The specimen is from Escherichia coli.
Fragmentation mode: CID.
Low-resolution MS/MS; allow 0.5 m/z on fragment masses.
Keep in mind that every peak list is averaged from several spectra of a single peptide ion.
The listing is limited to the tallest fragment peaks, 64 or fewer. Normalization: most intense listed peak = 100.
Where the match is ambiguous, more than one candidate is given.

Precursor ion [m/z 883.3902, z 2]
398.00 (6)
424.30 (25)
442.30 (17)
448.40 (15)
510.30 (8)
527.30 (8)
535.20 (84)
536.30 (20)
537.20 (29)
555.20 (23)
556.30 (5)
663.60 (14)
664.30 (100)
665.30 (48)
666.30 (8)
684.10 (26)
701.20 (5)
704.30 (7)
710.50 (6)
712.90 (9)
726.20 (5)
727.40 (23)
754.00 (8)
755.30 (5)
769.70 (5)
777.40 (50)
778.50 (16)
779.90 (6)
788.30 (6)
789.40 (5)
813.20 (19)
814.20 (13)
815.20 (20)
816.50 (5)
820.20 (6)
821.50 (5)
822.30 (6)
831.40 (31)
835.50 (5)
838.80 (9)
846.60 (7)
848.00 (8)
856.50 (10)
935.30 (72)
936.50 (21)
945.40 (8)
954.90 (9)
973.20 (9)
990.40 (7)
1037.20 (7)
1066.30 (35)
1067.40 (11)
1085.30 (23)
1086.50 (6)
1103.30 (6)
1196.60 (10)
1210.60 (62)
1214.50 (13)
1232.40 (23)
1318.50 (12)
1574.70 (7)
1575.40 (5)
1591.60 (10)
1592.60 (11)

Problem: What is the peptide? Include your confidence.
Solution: Q(-17.03)DNTIEM(+15.99)ASLESC(+57.02)IR, probability 99%

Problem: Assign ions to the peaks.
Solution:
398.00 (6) [none]
424.30 (25) [none]
442.30 (17) [b4]
448.40 (15) [y3]
510.30 (8) [none]
527.30 (8) [a5]
535.20 (84) [y4]
536.30 (20) [y4 isotope]
537.20 (29) [b5-H2O]
555.20 (23) [b5]
556.30 (5) [b5 isotope]
663.60 (14) [none]
664.30 (100) [y5]
665.30 (48) [y5 isotope]
666.30 (8) [none]
684.10 (26) [b6]
701.20 (5) [none]
704.30 (7) [y12-H2O++]
710.50 (6) [none]
712.90 (9) [none]
726.20 (5) [none]
727.40 (23) [none]
754.00 (8) [none]
755.30 (5) [none]
769.70 (5) [none]
777.40 (50) [y6]
778.50 (16) [y6 isotope]
779.90 (6) [none]
788.30 (6) [none]
789.40 (5) [none]
813.20 (19) [b7-H2O]
814.20 (13) [none]
815.20 (20) [none]
816.50 (5) [none]
820.20 (6) [none]
821.50 (5) [none]
822.30 (6) [none]
831.40 (31) [b7]
835.50 (5) [none]
838.80 (9) [none]
846.60 (7) [y7-H2O]
848.00 (8) [none]
856.50 (10) [none]
935.30 (72) [y8]
936.50 (21) [none]
945.40 (8) [none]
954.90 (9) [none]
973.20 (9) [none]
990.40 (7) [none]
1037.20 (7) [none]
1066.30 (35) [none]
1067.40 (11) [none]
1085.30 (23) [b10-NH3]
1086.50 (6) [b10-NH3 isotope]
1103.30 (6) [none]
1196.60 (10) [none]
1210.60 (62) [none]
1214.50 (13) [b11-NH3]
1232.40 (23) [none]
1318.50 (12) [b12]
1574.70 (7) [b14-NH3]
1575.40 (5) [none]
1591.60 (10) [b14]
1592.60 (11) [b14 isotope]

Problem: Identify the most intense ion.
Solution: m/z 664.30 is y5: the last 5 residues (ESCIR), charge 1+.

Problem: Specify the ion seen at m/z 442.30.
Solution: m/z 442.30 = b4; the first 4 residues (QDNT), charge 1+.

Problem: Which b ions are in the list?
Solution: b4, b5, b6, b7, b12 and b14.

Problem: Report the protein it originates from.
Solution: Glutamine--tRNA ligase (glnS, P00962), residues 319 to 333.